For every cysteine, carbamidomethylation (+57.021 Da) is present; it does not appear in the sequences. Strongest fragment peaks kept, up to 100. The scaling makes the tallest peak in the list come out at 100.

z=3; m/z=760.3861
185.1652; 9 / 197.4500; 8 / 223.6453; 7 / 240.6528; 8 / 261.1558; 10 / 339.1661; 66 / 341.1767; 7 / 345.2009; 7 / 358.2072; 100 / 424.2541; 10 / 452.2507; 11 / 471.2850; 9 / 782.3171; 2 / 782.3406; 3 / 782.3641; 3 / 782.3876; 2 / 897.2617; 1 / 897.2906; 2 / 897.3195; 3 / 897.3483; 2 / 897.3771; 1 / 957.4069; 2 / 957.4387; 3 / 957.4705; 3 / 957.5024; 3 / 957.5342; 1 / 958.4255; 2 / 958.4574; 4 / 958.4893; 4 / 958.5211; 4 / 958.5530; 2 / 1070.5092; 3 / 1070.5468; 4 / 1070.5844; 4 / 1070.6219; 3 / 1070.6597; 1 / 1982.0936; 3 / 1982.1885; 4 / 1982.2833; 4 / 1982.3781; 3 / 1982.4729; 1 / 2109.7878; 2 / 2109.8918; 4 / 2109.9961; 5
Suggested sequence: [-17.0265]-QLNLENSAQDLLDEEILPNK
Conf.: 90%
Modified residues: cyclisation to pyroglutamate on the N-terminus
Formula: C98H159N25O37
Monoisotopic mass: 2278.1329 Da
Precursor error: +1.6 ppm
Matched intensity: 65%
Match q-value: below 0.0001
Taxon: Sordaria macrospora
Observed mass: 2278.136 Da
Order taken from the database: Q1-N3, E5-S7, A8-L11, D13-I16, N19-K20
Fragment annotation: 261.1558 y2+, 339.1661 b3+, 341.1767 y3-NH3+, 358.2072 y3+, 424.2541 a4+, 452.2507 b4+, 471.2850 y4+, 782.3641 b7+, 957.5024 y8+, 1070.5844 y9+

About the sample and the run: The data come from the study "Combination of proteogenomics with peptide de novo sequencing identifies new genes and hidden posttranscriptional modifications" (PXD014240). Species of origin: Sordaria macrospora. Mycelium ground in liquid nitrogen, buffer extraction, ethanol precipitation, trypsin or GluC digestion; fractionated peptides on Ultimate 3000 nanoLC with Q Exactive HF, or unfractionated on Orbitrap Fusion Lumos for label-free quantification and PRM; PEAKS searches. Recorded for this sample: strain: R19027 (wild type); genotype: wild type; genome: PRJNA391581; material: mycelium; time: 7 days; medium: BMM liquid medium; method: trypsin digestion, pH 8. Protease: trypsin.